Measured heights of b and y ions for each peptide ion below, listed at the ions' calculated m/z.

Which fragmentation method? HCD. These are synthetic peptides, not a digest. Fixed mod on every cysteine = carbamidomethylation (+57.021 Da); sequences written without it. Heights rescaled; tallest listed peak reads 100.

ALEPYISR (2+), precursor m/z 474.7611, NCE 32
175.119 6 y1
185.128 40 b2
262.151 17 y2
269.653 2 y4++
314.171 3 b3
318.179 20 y5++
375.235 12 y3
538.298 16 y4
635.351 100 y5
764.394 23 y6

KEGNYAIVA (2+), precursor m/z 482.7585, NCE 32
189.123 42 y2
258.145 1 b2
296.640 2 b5++
332.158 10 b6++
429.209 5 b4
592.273 30 b5
663.310 71 b6
776.394 100 b7
875.462 5 b8

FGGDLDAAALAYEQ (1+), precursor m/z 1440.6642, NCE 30
147.076 20 y1
205.097 5 b2
262.119 5 b3
276.119 14 y2
377.146 62 b4
439.182 23 y3
490.230 25 b5
510.219 8 y4
605.257 61 b6
623.304 8 y5
676.294 54 b7
694.341 7 y6
747.331 71 b8
765.378 3 y7
818.368 100 b9
931.452 41 b10
1002.489 20 b11
1165.552 3 b12

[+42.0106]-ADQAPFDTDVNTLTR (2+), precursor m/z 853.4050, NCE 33
175.119 9 y1
229.082 36 b2
276.167 7 y2
357.140 42 b3
389.251 5 y3
428.178 19 b4
490.298 5 y4
604.341 11 y5
639.820 14 y11++
703.410 22 y6
818.437 11 y7
919.484 22 y8
1034.511 22 y9
1181.580 12 y10
1278.632 100 y11
1349.670 7 y12

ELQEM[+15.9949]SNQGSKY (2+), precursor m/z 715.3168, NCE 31
182.081 34 y1
243.134 27 b2
310.176 58 y2
371.193 24 b3
397.208 30 y3
454.230 87 y4
465.703 4 y8++
500.235 12 b4
530.224 5 y9++
582.288 31 y5
594.253 20 y10++
647.271 5 b5
650.796 7 y11++
696.331 36 y6
783.363 100 y7
930.399 71 y8
976.404 3 b8
1059.441 99 y9
1187.500 35 y10

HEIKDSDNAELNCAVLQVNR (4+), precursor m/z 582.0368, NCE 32
175.119 7 y1
267.109 8 b2
289.162 6 y2
315.190 4 y5++
380.193 6 b3
380.504 1 b10+++
388.230 25 y3
413.190 1 b7++
418.198 2 b11+++
456.213 4 b12+++
470.212 1 b8++
505.731 6 b9++
509.556 15 b13+++
516.289 50 y4
570.252 38 b10++
623.315 2 b5
626.794 28 b11++
629.373 100 y5
683.815 21 b12++
728.441 52 y6
763.831 12 b13++
799.478 11 y7
825.374 2 b7
848.883 3 b15++
939.417 1 b8
959.509 2 y8
1010.454 2 b9
1139.496 4 b10
1252.580 3 b11
1366.623 2 b12

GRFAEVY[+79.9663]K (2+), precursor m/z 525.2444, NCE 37
147.113 23 y1
214.130 9 b2
361.198 4 b3
390.142 65 y2
432.235 11 b4
489.211 14 y3
496.734 1 y7++
561.278 100 b5
618.253 3 y4
660.346 64 b6
689.291 9 y5
836.359 8 y6
903.376 13 b7

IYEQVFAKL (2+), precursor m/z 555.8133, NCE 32
132.102 6 y1
260.197 52 y2
277.155 54 b2
331.234 32 y3
406.197 10 b3
478.302 57 y4
490.266 2 b8++
499.271 5 y8++
534.256 7 b4
577.371 29 y5
633.324 5 b5
705.429 29 y6
780.393 1 b6
834.472 100 y7
851.430 1 b7
979.525 3 b8
997.535 67 y8